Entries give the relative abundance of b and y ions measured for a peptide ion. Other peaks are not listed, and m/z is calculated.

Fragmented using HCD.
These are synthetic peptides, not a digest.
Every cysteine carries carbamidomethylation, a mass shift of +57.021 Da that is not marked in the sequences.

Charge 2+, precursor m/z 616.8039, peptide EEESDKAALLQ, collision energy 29
mz: 147.076, int: 100 y1
mz: 259.092, int: 31 b2
mz: 260.160, int: 29 y2
mz: 373.245, int: 3 y3
mz: 388.135, int: 5 b3
mz: 430.685, int: 2 b8++
mz: 543.769, int: 8 b10++
mz: 590.194, int: 4 b5
mz: 718.289, int: 4 b6
mz: 789.326, int: 5 b7
mz: 845.473, int: 11 y8
mz: 860.363, int: 31 b8
mz: 973.447, int: 70 b9
mz: 1086.531, int: 32 b10

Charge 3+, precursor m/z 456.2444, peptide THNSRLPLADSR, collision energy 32
mz: 175.119, int: 7 y1
mz: 239.114, int: 34 b2
mz: 262.151, int: 94 y2
mz: 298.649, int: 9 b5++
mz: 329.680, int: 5 y6++
mz: 353.157, int: 2 b3
mz: 355.191, int: 6 b6++
mz: 377.178, int: 3 y3
mz: 403.717, int: 4 b7++
mz: 448.215, int: 10 y4
mz: 460.259, int: 3 b8++
mz: 464.272, int: 2 y8++
mz: 495.778, int: 1 b9++
mz: 507.788, int: 16 y9++
mz: 553.291, int: 5 b10++
mz: 561.299, int: 7 y5
mz: 564.810, int: 100 y10++
mz: 596.290, int: 3 b5
mz: 633.339, int: 7 y11++
mz: 658.352, int: 15 y6
mz: 709.374, int: 2 b6
mz: 771.436, int: 4 y7

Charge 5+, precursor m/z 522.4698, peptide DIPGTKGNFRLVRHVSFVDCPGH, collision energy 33
mz: 155.579, int: 10 y3++
mz: 156.077, int: 100 y1
mz: 213.098, int: 28 y2
mz: 229.118, int: 17 b2
mz: 235.594, int: 4 y4++
mz: 293.108, int: 2 y5++
mz: 310.151, int: 69 y3
mz: 470.182, int: 12 y4
mz: 585.209, int: 11 y5
mz: 593.332, int: 4 b16+++
mz: 642.355, int: 6 b17+++
mz: 666.336, int: 3 y17+++
mz: 675.378, int: 1 b18+++
mz: 709.034, int: 2 y18+++
mz: 713.720, int: 2 b19+++
mz: 742.716, int: 8 y19+++
mz: 761.724, int: 10 y20+++

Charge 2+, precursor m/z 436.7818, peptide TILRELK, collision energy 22
mz: 147.113, int: 27 y1
mz: 215.139, int: 31 b2
mz: 260.197, int: 75 y2
mz: 329.716, int: 7 y5++
mz: 386.258, int: 11 y6++
mz: 389.239, int: 1 y3
mz: 484.324, int: 3 b4
mz: 545.341, int: 10 y4
mz: 613.367, int: 92 b5
mz: 658.425, int: 100 y5
mz: 726.451, int: 49 b6
mz: 771.509, int: 3 y6

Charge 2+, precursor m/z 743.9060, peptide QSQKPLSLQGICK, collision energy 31
mz: 147.113, int: 9 y1
mz: 216.098, int: 9 b2
mz: 307.143, int: 44 y2
mz: 344.156, int: 9 b3
mz: 420.228, int: 3 y3
mz: 472.251, int: 2 b4
mz: 477.249, int: 19 y4
mz: 508.284, int: 4 y9++
mz: 534.296, int: 2 b10++
mz: 572.331, int: 7 y10++
mz: 590.838, int: 2 b11++
mz: 605.308, int: 9 y5
mz: 636.361, int: 3 y11++
mz: 670.853, int: 2 b12++
mz: 679.877, int: 5 y12++
mz: 682.388, int: 2 b6
mz: 718.392, int: 9 y6
mz: 769.420, int: 2 b7
mz: 805.424, int: 13 y7
mz: 918.508, int: 5 y8
mz: 1010.563, int: 2 b9
mz: 1015.560, int: 100 y9
mz: 1143.655, int: 13 y10
mz: 1271.714, int: 3 y11
mz: 1340.699, int: 2 b12
mz: 1358.746, int: 2 y12